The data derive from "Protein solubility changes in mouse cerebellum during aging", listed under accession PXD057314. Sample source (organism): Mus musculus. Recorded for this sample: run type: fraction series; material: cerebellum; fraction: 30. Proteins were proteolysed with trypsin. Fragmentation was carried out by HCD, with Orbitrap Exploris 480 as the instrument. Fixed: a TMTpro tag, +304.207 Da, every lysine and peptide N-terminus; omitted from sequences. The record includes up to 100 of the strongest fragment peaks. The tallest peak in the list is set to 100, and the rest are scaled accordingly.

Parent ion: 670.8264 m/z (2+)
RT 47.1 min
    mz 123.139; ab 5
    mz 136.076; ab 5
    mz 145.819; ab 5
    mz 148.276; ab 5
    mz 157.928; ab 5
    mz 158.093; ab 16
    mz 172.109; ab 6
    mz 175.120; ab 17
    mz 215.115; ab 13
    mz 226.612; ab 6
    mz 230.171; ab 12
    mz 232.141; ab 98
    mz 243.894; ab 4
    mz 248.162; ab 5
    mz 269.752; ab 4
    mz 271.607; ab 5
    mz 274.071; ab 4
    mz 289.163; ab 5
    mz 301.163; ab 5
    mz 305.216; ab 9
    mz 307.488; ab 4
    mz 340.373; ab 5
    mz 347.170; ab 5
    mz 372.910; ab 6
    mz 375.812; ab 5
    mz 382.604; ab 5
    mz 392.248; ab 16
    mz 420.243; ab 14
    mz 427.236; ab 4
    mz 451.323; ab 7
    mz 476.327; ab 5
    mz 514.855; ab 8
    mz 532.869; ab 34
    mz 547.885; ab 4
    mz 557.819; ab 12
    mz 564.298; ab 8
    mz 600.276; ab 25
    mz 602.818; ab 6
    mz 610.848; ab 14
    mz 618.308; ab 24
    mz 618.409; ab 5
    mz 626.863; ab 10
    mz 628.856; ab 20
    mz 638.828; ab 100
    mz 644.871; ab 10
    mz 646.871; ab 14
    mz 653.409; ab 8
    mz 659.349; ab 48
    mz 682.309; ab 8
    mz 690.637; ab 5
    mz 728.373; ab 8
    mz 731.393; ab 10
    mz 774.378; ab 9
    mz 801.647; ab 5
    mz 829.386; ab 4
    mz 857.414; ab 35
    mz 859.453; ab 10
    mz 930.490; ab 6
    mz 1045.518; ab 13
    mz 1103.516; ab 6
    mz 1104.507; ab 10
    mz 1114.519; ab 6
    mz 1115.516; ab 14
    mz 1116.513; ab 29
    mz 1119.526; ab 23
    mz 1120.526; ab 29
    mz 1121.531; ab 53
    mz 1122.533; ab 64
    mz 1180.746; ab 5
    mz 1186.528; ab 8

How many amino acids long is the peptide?
Its length is 9 residues.

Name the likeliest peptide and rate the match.
DM[Oxidation]DLQADGR (confidence 0.99)

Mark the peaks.
| m/z | ion |
|---|---|
| 175.120 | y1 |
| 232.141 | y2 |
| 347.170 | y3 |
| 659.349 | y6 |
| 774.378 | y7 |
| 420.243 | b1 |
| 682.309 | b3 |
| 158.093 | y1-NH3 |
| 215.115 | y2-NH3 |
| 857.414 | y8-CH4SO |
| 618.308 | b3-CH4SO |
| 731.393 | b4-CH4SO |
| 859.453 | b5-CH4SO |
| 930.490 | b6-CH4SO |
| 1045.518 | b7-CH4SO |
| 392.248 | a1 |
| 638.828 | p-CH4SO++ |
| 305.216 | cleaved tag |